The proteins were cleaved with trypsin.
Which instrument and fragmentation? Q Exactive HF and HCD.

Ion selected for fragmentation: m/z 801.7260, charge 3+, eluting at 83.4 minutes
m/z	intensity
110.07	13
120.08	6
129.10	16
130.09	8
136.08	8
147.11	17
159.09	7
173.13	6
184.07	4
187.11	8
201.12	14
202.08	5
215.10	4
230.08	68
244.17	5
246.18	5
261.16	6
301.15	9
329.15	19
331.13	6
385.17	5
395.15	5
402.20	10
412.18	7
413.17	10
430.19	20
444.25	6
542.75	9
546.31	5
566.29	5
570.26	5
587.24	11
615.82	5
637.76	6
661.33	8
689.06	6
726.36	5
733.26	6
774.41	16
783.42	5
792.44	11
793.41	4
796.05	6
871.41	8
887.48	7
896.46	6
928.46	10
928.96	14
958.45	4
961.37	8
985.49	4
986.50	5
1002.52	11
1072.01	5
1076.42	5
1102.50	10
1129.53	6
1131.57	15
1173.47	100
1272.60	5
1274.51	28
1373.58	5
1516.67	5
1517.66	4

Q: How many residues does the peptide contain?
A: The peptide has 21 residues.

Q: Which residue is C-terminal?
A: Lysine, written K.

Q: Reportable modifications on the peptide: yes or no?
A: Yes, the peptide carries acetylation on the N-terminus.

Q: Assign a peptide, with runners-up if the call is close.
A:
#1 (ac)-ADWTRAQSSGAVEDILDRENK	99%

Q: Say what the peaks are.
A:
y1-H2O: 129.10
y1-NH3: 130.09
y1: 147.11
imm. W: 159.09
y2: 261.16
y7^2: 444.25
b10-H2O^2: 542.75
y4: 546.31
y9^2: 566.29
y10^2: 615.82
y5: 661.33
y6: 774.41
parent-NH3^3: 796.05
b7: 871.41
y7: 887.48
b8: 958.45
y8-NH3: 985.49
y18-NH3^2: 986.50
y8: 1002.52
b19^2: 1072.01
b10: 1102.50
y9: 1131.57
b12: 1272.60
b14: 1516.67

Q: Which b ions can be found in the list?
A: b7, b8, b10, b12, b14 and b19.

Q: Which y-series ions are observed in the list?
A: y1, y2, y4, y5, y6, y7, y8, y9 and y10.

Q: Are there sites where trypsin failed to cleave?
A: Cleavage was missed after R5 and R18, for a total of 2.

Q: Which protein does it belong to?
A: BET1-like protein (Bet1l, O35153), residues 2 to 22 (not unique: other genes encoding it, 1).